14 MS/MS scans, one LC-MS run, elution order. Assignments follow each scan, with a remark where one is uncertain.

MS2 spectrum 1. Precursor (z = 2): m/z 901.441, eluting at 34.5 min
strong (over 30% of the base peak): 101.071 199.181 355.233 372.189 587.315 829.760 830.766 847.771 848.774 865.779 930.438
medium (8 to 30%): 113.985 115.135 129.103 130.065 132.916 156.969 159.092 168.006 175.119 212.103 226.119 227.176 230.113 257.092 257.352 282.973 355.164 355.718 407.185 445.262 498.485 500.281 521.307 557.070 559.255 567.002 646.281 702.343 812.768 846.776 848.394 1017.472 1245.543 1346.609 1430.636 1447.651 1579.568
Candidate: LLQTTNNSPMN(+0.98)SKPQQ, 0.99
Monoisotopic mass: 1800.8676 Da; Share of listed intensity explained: 45%; Cleavages seen: 10 of 15; Protein: GTP-binding protein 1 (GTPBP1, O00178); Protein positions: 573-588; Neutral mass: 1800.867 Da
Matched peaks: y3 372.19; y4 500.28; y5 587.32; y6 702.34; y8 930.44; y9 1017.47; y11 1245.54; y12 1346.61; y13 1447.65; b2 227.18; b3 355.23; y3-NH3 355.16; y13-NH3 1430.64; a2 199.18; internal-PMN(+0.98)SK 559.26; imm(Q) 101.07

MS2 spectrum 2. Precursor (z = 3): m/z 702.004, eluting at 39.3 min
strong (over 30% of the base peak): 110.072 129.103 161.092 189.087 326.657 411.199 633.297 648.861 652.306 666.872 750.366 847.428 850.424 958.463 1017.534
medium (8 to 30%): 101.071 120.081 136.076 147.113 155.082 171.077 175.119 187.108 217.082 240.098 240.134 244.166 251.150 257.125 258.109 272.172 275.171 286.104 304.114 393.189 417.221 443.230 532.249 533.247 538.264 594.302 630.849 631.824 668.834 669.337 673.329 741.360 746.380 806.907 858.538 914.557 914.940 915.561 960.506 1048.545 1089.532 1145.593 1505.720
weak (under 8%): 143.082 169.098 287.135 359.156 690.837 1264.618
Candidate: TSSESIYSRPGSSIPGSPGHT, 0.90
Monoisotopic mass: 2102.9869 Da; Share of listed intensity explained: 52%; Cleavages seen: 9 of 20; Protein: Actin-binding LIM protein 1 (ABLIM1, O14639); Protein positions: 351-371; Neutral mass: 2102.990 Da
Matched peaks: y2 257.13; y4 411.20; y7 652.31; y7²⁺ 326.66; y14²⁺ 668.83; y15²⁺ 750.37; y16²⁺ 806.91; y17²⁺ 850.42; y18²⁺ 914.94; y19²⁺ 958.46; b2 189.09; y4-H2O 393.19; y12-H2O²⁺ 538.26; y15-H2O²⁺ 741.36; b2-H2O 171.08; b3-H2O 258.11; a2 161.09; internal-PG 155.08; internal-SE 217.08; internal-SSE-H2O 286.10; internal-SSE 304.11; internal-PGSPGH 533.25; imm(H) 110.07; imm(Y) 136.08; y14²⁺ isotope 669.34

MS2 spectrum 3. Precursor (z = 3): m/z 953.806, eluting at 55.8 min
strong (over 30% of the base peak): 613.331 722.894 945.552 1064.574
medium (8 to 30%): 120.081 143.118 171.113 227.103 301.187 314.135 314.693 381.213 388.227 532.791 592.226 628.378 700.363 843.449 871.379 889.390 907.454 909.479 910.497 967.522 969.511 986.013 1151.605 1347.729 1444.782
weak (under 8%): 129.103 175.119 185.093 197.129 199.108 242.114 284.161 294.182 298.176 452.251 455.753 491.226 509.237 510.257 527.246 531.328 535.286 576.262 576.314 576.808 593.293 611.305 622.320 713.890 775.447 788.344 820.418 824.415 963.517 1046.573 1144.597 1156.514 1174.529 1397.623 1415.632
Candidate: YDPESPVTPSTPGSPPVSPGPLSPGGTPGK, 0.90
Monoisotopic mass: 2858.3974 Da; Share of listed intensity explained: 63%; Cleavages seen: 13 of 29; Protein: RELT-like protein 1 (RELL1, Q8IUW5); Protein positions: 144-173; Neutral mass: 2858.396 Da
Matched peaks: y3 301.19; y7 613.33; y8 700.36; y10 910.50; y10²⁺ 455.75; y11 967.52; y12 1064.57; y12²⁺ 532.79; y13 1151.61; y15 1347.73; y16 1444.78; y16²⁺ 722.89; y19²⁺ 843.45; y22²⁺ 986.01; b5 592.23; b7 788.34; b8 889.39; b11 1174.53; b14 1415.63; y1-H2O 129.10; y3-NH3 284.16; y12-H2O 1046.57; y16-H2O²⁺ 713.89; b8-H2O 871.38; b11-H2O 1156.51; b14-H2O 1397.62; internal-TP-CO 171.11; internal-SP 185.09; internal-PV 197.13; internal-TP 199.11; internal-PE 227.10; internal-PGS 242.11; internal-PPV 294.18; internal-PVT 298.18; internal-PES 314.14; internal-SPPV 381.21; internal-PGPLS 452.25; internal-PESPV 510.26; internal-PSTPGS 527.25; internal-PGSPPV 535.29; internal-PESPVT 611.31

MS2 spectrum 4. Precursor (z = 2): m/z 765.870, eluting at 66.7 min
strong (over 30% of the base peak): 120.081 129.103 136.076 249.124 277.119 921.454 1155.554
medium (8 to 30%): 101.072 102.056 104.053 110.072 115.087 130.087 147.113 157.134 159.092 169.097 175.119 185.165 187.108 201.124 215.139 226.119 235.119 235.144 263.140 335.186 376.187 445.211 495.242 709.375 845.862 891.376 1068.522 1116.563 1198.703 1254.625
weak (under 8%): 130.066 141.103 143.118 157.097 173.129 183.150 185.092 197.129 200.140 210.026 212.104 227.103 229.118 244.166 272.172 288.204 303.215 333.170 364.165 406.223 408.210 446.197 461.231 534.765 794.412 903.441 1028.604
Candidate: FEVSFPDTISSSSK, 0.99
Monoisotopic mass: 1529.7250 Da; Share of listed intensity explained: 60%; Cleavages seen: 8 of 13; Protein: DnaJ homolog subfamily B member 4 (DNAJB4, Q9UDY4); Protein positions: 314-327; Neutral mass: 1529.725 Da
Matched peaks: y1 147.11; y4 408.21; y5 495.24; y7 709.38; y9 921.45; y9²⁺ 461.23; y10 1068.52; y10²⁺ 534.77; y11 1155.55; y12 1254.63; b2 277.12; b3 376.19; y1-H2O 129.10; y1-NH3 130.09; y9-H2O 903.44; b4-H2O 445.21; a2 249.12; internal-VS-H2O 169.10; internal-IS-CO 173.13; internal-VS 187.11; internal-TI-H2O 197.13; internal-IS 201.12; internal-TI 215.14; internal-EV 229.12; imm(E) 102.06; imm(F) 120.08

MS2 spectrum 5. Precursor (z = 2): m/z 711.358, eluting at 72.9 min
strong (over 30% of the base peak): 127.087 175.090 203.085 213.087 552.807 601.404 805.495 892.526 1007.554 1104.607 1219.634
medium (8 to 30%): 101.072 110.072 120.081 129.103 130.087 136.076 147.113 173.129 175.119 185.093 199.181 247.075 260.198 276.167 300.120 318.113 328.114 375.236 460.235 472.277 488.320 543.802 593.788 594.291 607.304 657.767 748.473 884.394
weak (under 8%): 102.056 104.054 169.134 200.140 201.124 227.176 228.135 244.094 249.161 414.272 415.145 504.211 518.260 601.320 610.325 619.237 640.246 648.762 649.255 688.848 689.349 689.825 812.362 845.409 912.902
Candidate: AMDPDSGFLLVTR, 0.99
Monoisotopic mass: 1420.7021 Da; Share of listed intensity explained: 71%; Cleavages seen: 11 of 12; Protein: Cadherin-16 (CDH16, O75309); Protein positions: 70-82; Neutral mass: 1420.701 Da
Matched peaks: y1 175.12; y2 276.17; y3 375.24; y4 488.32; y5 601.40; y6 748.47; y7 805.50; y8 892.53; y9 1007.55; y10 1104.61; y10²⁺ 552.81; y11 1219.63; y11²⁺ 610.33; b2 203.09; b3 318.11; y10-H2O²⁺ 543.80; y11-H2O²⁺ 601.32; a2 175.09; internal-VT-CO 173.13; internal-DP-CO 185.09; internal-LL-CO 199.18; internal-VT 201.12; internal-DP 213.09; internal-LL 227.18; internal-MD 247.08; internal-PDS 300.12; internal-DPD 328.11; internal-DPDS 415.15; internal-PDSGF 504.21; imm(M) 104.05; imm(F) 120.08

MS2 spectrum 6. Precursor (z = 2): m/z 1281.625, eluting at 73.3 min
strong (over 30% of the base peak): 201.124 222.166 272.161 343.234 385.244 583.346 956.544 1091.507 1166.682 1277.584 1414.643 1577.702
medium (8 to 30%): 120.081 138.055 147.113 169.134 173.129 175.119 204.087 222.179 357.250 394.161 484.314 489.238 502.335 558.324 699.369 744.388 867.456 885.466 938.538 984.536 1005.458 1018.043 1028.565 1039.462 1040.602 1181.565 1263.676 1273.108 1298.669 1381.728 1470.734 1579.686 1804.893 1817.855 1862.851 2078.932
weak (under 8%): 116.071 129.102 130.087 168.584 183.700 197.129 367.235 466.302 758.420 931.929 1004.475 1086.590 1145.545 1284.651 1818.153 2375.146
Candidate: TVALVTDNAVYHWSMEGESQPVK via the M+1 peak, 0.90
Monoisotopic mass: 2560.2268 Da; Share of listed intensity explained: 56%; Cleavages seen: 14 of 22; Protein: Clathrin heavy chain 1 (CLTC, Q00610); Protein positions: 118-140; Neutral mass: 2561.235 Da (M+1 peak)
Matched peaks: y1 147.11; y3 343.23; y5 558.32; y7 744.39; y9 1004.48; y10 1091.51; y11 1277.58; y12 1414.64; y13 1577.70; y18²⁺ 1039.46; y20²⁺ 1145.55; b2 201.12; b3 272.16; b4 385.24; b5 484.31; b9 885.47; b10 984.54; b12 1284.65; b13 1470.73; b16 1817.86; y1-H2O 129.10; y1-NH3 130.09; b4-H2O 367.24; b5-H2O 466.30; b9-H2O 867.46; a2 173.13; a4 357.25; a10 956.54; internal-PV-CO 169.13; internal-PV 197.13

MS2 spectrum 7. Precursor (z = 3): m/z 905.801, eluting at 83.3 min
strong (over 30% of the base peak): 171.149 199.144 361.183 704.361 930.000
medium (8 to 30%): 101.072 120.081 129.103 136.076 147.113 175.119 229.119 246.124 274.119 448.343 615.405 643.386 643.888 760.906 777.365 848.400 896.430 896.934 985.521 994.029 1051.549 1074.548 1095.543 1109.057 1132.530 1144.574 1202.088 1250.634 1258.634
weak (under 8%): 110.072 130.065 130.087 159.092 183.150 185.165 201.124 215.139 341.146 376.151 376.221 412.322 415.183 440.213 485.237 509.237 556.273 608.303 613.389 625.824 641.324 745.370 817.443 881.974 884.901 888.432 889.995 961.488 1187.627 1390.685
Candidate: VVLDADDQPQLLPWIRPQPGDGER via the M+1 peak, 0.90
Monoisotopic mass: 2713.3824 Da; Share of listed intensity explained: 55%; Cleavages seen: 12 of 23; Protein: Acyl-coenzyme A thioesterase 11 (ACOT11, Q8WXI4); Protein positions: 324-347; Neutral mass: 2714.381 Da (M+1 peak)
Matched peaks: y1 175.12; y3 361.18; y12²⁺ 704.36; y13²⁺ 760.91; y14²⁺ 817.44; y16²⁺ 930.00; y17²⁺ 994.03; y18²⁺ 1051.55; y19²⁺ 1109.06; y20²⁺ 1144.57; y21²⁺ 1202.09; y22²⁺ 1258.63; b2 199.14; y12-NH3 1390.69; y17-NH3²⁺ 985.52; a2 171.15; internal-LD-CO 201.12; internal-LD 229.12; internal-DQP 341.15; internal-LDAD 415.18; imm(Q) 101.07; imm(W) 159.09

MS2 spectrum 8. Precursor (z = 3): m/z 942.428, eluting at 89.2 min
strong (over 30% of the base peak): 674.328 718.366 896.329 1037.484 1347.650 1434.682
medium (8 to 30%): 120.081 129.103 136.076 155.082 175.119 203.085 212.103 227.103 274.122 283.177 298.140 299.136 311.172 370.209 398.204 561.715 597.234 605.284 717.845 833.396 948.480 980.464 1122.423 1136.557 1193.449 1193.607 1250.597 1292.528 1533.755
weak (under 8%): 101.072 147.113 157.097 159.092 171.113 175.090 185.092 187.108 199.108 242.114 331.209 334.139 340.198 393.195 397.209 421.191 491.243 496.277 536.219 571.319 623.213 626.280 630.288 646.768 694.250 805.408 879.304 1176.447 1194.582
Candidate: MAAFDMNDPEAVVSPGGVGFDINC(+57.02)GVR, 0.99
Monoisotopic mass: 2824.2619 Da; Share of listed intensity explained: 80%; Cleavages seen: 19 of 26; Protein: RNA-splicing ligase RtcB homolog (RTCB, Q9Y3I0); Protein positions: 99-125; Neutral mass: 2824.262 Da
Matched peaks: y1 175.12; y3 331.21; y4 491.24; y5 605.28; y6 718.37; y7 833.40; y8 980.46; y9 1037.48; y10 1136.56; y12 1250.60; y13 1347.65; y13²⁺ 674.33; y14 1434.68; y14²⁺ 717.85; y15 1533.76; b2 203.09; b3 274.12; b4 421.19; b5 536.22; b8 896.33; b10 1122.42; b12 1292.53; b8-NH3 879.30; a2 175.09; a4 393.20; internal-GV-CO 129.10; internal-PG 155.08; internal-GV 157.10; internal-AV 171.11; internal-SP 185.09; internal-VS 187.11; internal-PE-CO 199.11; internal-PGG 212.10; internal-PE 227.10; internal-SPG 242.11; internal-PEA 298.14; internal-SPGG 299.14; internal-PGGV 311.17; internal-AFD 334.14; internal-PEAV 397.21; internal-PEAVV 496.28; imm(F) 120.08

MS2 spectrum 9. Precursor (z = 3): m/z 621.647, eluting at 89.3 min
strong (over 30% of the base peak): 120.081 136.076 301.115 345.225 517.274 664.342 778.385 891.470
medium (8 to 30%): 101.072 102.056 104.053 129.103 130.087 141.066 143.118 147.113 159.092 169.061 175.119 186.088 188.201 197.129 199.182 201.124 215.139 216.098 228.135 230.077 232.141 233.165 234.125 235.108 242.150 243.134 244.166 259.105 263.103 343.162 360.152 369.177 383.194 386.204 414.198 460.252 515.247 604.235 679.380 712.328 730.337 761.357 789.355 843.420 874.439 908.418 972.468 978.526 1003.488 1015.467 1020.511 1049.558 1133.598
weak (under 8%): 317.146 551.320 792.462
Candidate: ANDITSQLEINFGDLGR, 0.99
Monoisotopic mass: 1861.9170 Da; Share of listed intensity explained: 71%; Cleavages seen: 14 of 16; Protein: SERPINE1 mRNA-binding protein 1 (SERBP1, Q8NC51); Protein positions: 348-364; Neutral mass: 1861.919 Da
Matched peaks: y1 175.12; y2 232.14; y3 345.23; y4 460.25; y5 517.27; y6 664.34; y7 778.39; y8 891.47; y9 1020.51; y10 1133.60; b2 186.09; b3 301.12; b4 414.20; b5 515.25; b7 730.34; b8 843.42; b9 972.47; y7-NH3 761.36; y8-NH3 874.44; y9-NH3 1003.49; b2-NH3 169.06; b7-H2O 712.33; a4 386.20; internal-IT-H2O 197.13; internal-IT 215.14; internal-SQ 216.10; internal-IN 228.14; internal-ND 230.08; internal-QL 242.15; internal-LE 243.13; internal-TSQ 317.15; internal-NDI 343.16; imm(Q) 101.07; imm(E) 102.06; imm(F) 120.08

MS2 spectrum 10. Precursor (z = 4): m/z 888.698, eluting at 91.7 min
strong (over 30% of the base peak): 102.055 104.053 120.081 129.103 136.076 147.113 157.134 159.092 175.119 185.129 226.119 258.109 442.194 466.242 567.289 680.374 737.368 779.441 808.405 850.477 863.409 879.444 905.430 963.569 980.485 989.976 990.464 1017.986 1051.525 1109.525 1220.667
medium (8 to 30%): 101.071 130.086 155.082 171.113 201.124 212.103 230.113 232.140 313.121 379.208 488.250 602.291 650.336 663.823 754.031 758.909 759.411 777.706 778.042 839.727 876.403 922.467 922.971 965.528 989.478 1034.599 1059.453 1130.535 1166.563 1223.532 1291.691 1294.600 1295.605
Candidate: PTDQPPAAHAKPDPGSGGQPAGPGAAGEALAVLTSFGR via the M+1 peak, 0.90
Monoisotopic mass: 3549.7601 Da; Share of listed intensity explained: 65%; Cleavages seen: 18 of 37; Protein: Extended synaptotagmin-1 (ESYT1, Q9BSJ8); Protein positions: 23-60; Neutral mass: 3550.763 Da (M+1 peak)
Matched peaks: y1 175.12; y2 232.14; y3 379.21; y4 466.24; y5 567.29; y6 680.37; y7 779.44; y8 850.48; y9 963.57; y10 1034.60; y12 1220.67; y13 1291.69; y16²⁺ 758.91; y29³⁺ 879.44; b4 442.19; b13²⁺ 663.82; b19²⁺ 905.43; b21²⁺ 989.48; b22²⁺ 1017.99; b25²⁺ 1130.54; b25³⁺ 754.03; b26³⁺ 777.71; b28³⁺ 839.73; b29²⁺ 1294.60; b29³⁺ 863.41; a2 171.11; internal-PG 155.08; internal-AL-CO 157.13; internal-AL 185.13; internal-GPG 212.10; internal-QP 226.12; internal-AGE 258.11; imm(Q) 101.07; imm(E) 102.06; imm(F) 120.08; y16²⁺ isotope 759.41; b26³⁺ isotope 778.04; b21²⁺ isotope 989.98

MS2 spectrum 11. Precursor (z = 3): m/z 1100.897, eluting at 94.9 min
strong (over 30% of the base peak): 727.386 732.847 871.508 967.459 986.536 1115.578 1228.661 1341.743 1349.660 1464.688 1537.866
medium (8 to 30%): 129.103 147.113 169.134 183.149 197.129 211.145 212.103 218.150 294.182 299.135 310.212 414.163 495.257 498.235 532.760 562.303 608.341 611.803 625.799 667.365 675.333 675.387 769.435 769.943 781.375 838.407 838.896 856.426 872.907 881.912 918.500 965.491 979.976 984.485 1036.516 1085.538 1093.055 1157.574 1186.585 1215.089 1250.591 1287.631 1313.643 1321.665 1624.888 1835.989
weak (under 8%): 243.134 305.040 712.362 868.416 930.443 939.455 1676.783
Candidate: SALGSHREEPWVDPNSPVLLEDPVLC(+57.02)ALAK via the M+1 peak, 0.90
Monoisotopic mass: 3298.6656 Da; Share of listed intensity explained: 82%; Cleavages seen: 18 of 29; Neutral mass: 3299.669 Da (M+1 peak)
Matched peaks: y1 147.11; y2 218.15; y5 562.30; y6 675.39; y8 871.51; y9 986.54; y10 1115.58; y11 1228.66; y12 1341.74; y14 1537.87; y14²⁺ 769.44; y15 1624.89; y17 1835.99; y17²⁺ 918.50; b9 967.46; b10²⁺ 532.76; b11 1250.59; b11²⁺ 625.80; b12 1349.66; b12²⁺ 675.33; b13 1464.69; b13²⁺ 732.85; b14²⁺ 781.38; b16²⁺ 881.91; b17²⁺ 930.44; b18²⁺ 979.98; b19²⁺ 1036.52; b20²⁺ 1093.06; b21²⁺ 1157.57; b22²⁺ 1215.09; y1-H2O 129.10; b16-H2O²⁺ 872.91; a12 1321.67; internal-PV-CO 169.13; internal-PV 197.13; internal-PN 212.10; internal-LE 243.13; internal-PNS 299.14; internal-PVL 310.21; internal-DPNS 414.16; internal-PNSPV 495.26; internal-PWVD 498.24; internal-PNSPVL 608.34; internal-PVLLED 667.37; y14²⁺ isotope 769.94

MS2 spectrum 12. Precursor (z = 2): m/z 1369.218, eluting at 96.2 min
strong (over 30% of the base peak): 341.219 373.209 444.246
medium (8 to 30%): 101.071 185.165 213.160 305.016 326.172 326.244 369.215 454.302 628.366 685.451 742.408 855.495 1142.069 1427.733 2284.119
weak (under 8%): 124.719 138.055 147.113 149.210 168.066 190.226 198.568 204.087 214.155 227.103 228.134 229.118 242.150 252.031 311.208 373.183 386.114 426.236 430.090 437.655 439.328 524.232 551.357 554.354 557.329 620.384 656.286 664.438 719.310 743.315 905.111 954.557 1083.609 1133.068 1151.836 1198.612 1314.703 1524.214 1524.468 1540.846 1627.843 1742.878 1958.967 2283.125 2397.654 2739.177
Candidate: LVQLPLDSENSINTEEVINAIAPEK via the M+1 peak, 0.85
Monoisotopic mass: 2735.4229 Da; Share of listed intensity explained: 73%; Cleavages seen: 16 of 24; Protein: C-1-tetrahydrofolate synthase, cytoplasmic (MTHFD1, P11586); Protein positions: 98-122; Neutral mass: 2736.421 Da (M+1 peak)
Matched peaks: y1 147.11; y3 373.21; y4 444.25; y5 557.33; y6 628.37; y7 742.41; y8 855.50; y9 954.56; y10 1083.61; y13 1427.73; y15 1627.84; y21 2283.13; y21²⁺ 1142.07; y22²⁺ 1198.61; b2 213.16; b3 341.22; b4 454.30; b5 551.36; b6 664.44; y4-H2O 426.24; y21-H2O²⁺ 1133.07; a2 185.17; internal-QL-CO 214.16; internal-PE 227.10; internal-VQ 228.13; internal-LD 229.12; internal-QL 242.15; internal-PLD 326.17; internal-PLDSEN 656.29; imm(Q) 101.07; y21 isotope 2284.12

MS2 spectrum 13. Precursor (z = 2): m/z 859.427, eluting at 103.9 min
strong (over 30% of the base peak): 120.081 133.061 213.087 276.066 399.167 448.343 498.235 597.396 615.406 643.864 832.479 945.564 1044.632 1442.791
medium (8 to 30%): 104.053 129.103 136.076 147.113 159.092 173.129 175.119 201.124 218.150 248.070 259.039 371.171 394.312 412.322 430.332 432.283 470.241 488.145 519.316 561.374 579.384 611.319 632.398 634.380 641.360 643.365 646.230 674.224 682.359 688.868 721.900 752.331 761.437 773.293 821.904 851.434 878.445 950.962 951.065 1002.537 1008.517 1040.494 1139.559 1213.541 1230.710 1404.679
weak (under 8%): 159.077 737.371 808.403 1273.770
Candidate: DC(+57.02)PDWVLAEISTLAK, 0.99
Monoisotopic mass: 1716.8393 Da; Share of listed intensity explained: 45%; Cleavages seen: 11 of 14; Protein: COMM domain-containing protein 4 (COMMD4, Q9H0A8); Protein positions: 10-24; Neutral mass: 1716.839 Da
Matched peaks: y1 147.11; y2 218.15; y4 432.28; y5 519.32; y6 632.40; y7 761.44; y8 832.48; y9 945.56; y10 1044.63; y11 1230.71; y13 1442.79; y13²⁺ 721.90; b2 276.07; b4 488.15; b5 674.22; b6 773.29; y1-H2O 129.10; y2-NH3 201.12; a2 248.07; a5 646.23; internal-PDW 399.17; internal-PDWV 498.24; internal-PDWVL 611.32; internal-PDWVLA 682.36; imm(W) 159.09

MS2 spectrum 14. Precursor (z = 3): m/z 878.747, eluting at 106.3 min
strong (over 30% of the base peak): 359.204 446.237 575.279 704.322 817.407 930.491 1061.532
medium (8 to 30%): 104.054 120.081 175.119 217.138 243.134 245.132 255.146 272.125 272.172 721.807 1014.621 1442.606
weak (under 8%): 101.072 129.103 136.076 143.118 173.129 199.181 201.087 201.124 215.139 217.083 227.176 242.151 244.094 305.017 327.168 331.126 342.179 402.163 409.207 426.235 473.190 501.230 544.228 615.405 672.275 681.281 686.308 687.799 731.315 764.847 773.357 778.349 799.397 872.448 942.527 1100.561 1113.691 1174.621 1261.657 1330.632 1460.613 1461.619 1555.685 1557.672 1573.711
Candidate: (+43.01)-Q(+0.98)GVSDQAVAEALC(+57.02)SIMLLEESSPR, 0.45; or (+43.01)-QGVSDQ(+0.98)AVAEALC(+57.02)SIMLLEESSPR, 0.40
Protein: Conserved oligomeric Golgi complex subunit 1 (COG1, Q8WTW3); Protein positions: 201-224; Neutral mass: 2633.219 Da
Matched peaks for the first candidate: y1 175.12; y2 272.17; y3 359.20; y4 446.24; y5 575.28; y6 704.32; y7 817.41; y7²⁺ 409.21; y8 930.49; y9 1061.53; y10 1174.62; y11 1261.66; b15 1573.71; y2-NH3 255.15; y3-NH3 342.18; y6-H2O 686.31; y7-H2O 799.40; internal-SI-CO 173.13; internal-LL-CO 199.18; internal-AE 201.09; internal-SI 201.12; internal-LE-CO 215.14; internal-ES 217.08; internal-IM-CO 217.14; internal-LL 227.18; internal-AVA 242.15; internal-LE 243.13; internal-DQ 244.09; internal-IM 245.13; internal-AEA 272.13; internal-SDQ 331.13; internal-SDQA 402.16; imm(Q) 101.07; imm(M) 104.05

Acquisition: The sample analysed here came from Homo sapiens. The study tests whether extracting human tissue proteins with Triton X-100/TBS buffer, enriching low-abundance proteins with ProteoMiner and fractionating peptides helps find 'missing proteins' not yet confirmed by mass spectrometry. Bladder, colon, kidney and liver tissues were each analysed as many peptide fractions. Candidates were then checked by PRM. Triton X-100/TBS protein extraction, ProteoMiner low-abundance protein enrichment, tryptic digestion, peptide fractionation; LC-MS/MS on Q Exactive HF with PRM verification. Recorded for this sample: material: kidney tissue; method: LC-MS/MS, Q Exactive HF. Which fragmentation method? HCD.